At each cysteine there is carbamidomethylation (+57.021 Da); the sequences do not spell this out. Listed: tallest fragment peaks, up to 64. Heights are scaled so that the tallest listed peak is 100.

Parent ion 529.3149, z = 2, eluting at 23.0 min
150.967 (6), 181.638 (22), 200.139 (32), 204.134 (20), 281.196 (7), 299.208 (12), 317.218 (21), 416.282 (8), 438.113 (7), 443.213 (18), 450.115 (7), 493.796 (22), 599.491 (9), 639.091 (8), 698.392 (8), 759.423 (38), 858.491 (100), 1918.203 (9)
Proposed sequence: AKVDDLVLGK (confident)
Formula: C47H84N12O15
Monoisotopic mass: 1056.6179 Da
Error: -2.5 ppm
Cleavages seen: 6 of 9
From protein: Nucleoporin NUP2 (NUP2, P32499)
Protein positions: 102-111
Protein's organism: Saccharomyces cerevisiae
Neutral mass: 1056.615 Da
Order taken from the database: D4-L6, G9-K10
Peak assignments: y8 at 858.49; y7 at 759.42; b2 at 200.14; y9(2+) at 493.80; y3 at 317.22; y2 at 204.13; int. VDDL at 443.21; b3 at 299.21; y4 at 416.28; b3-18 at 281.20

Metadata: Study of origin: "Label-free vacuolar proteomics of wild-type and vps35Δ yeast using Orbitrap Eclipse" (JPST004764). Source organism: Saccharomyces cerevisiae. The sample: strain: BY4741; material: isolated vacuoles; genotype: vps35 deletion; time: stationary phase. The protease here was trypsin. The peptide ions were fragmented by HCD; the mass spectrometer was Orbitrap Eclipse.